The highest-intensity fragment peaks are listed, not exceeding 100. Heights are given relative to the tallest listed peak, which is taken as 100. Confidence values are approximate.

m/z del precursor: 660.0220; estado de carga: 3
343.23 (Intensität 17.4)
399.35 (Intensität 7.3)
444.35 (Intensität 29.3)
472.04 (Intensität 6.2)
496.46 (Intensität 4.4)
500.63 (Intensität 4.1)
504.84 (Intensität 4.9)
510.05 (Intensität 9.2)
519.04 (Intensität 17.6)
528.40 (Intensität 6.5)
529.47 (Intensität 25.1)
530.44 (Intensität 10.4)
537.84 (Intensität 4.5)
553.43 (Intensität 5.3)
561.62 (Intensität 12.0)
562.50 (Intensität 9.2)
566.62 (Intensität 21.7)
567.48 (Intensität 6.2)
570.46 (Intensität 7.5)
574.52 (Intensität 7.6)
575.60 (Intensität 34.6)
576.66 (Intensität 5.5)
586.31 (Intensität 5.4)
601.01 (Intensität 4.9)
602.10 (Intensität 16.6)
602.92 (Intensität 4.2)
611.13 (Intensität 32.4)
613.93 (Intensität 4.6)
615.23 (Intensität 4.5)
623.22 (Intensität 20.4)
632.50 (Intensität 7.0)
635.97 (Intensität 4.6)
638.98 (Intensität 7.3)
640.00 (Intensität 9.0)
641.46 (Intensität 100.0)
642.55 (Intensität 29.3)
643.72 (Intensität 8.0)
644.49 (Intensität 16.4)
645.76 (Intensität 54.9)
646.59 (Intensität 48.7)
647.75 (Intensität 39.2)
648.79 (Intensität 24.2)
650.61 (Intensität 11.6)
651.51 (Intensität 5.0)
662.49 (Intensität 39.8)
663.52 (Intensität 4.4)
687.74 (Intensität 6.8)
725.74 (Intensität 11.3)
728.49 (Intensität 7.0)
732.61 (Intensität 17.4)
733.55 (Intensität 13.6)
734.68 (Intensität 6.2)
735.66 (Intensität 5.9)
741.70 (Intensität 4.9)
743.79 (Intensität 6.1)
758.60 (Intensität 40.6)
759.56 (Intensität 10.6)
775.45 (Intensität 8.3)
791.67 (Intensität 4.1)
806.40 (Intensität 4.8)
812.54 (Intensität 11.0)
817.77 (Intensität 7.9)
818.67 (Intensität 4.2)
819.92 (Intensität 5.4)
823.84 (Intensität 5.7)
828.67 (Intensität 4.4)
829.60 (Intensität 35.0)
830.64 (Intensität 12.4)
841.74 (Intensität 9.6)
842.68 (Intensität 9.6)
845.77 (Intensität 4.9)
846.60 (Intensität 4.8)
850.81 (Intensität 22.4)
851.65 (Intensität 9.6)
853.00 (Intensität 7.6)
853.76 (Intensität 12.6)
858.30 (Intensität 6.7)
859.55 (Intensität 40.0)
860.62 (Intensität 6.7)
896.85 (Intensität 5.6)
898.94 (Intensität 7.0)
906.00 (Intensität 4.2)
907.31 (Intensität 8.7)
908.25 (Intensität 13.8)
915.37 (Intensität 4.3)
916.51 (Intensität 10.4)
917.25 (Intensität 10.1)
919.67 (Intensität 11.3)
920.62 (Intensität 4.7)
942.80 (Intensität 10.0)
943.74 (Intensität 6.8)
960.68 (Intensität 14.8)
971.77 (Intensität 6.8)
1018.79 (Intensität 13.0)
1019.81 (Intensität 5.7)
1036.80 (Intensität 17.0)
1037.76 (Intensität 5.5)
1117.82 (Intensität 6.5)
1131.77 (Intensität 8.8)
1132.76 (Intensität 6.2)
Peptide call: ELLDHLESVLANDPVSVK
Conf.: good, 90%
Error: +1.2 ppm | Matched intensity: 28% | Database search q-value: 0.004 | From protein: alpha,alpha-trehalose-phosphate synthase (UDP-forming) (TPS4, D8T0H9) | Measured neutral mass: 1977.044 Da
Identified fragments: y5 at 529.47; y6 at 644.49; y7 at 758.60; y8 at 829.60; y9 at 942.80; y9++ at 472.04; b9 at 1036.80; b9++ at 519.04; b10++ at 575.60; b11++ at 611.13; b13++ at 725.74; b8-H2O at 919.67; b9-H2O++ at 510.05; b10-H2O at 1131.77; b10-H2O++ at 566.62; b11-H2O++ at 602.10; y5 M+1 at 530.44; y7 M+1 at 759.56; y8 M+1 at 830.64; b8-H2O M+1 at 920.62; y9 M+1 at 943.74; b9 M+1 at 1037.76; b10-H2O M+1 at 1132.76

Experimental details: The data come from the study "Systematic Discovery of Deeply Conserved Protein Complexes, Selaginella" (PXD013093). The analysed material came from Selaginella moellendorffii. Recorded for this sample: run type: fraction series; material: green tissue; extract: native protein extract, size exclusion chromatography; fraction: SEC fraction 06. Digestion was done with trypsin. MS used: Orbitrap Fusion Lumos. The fragment scans are low resolution (about ±0.5 m/z).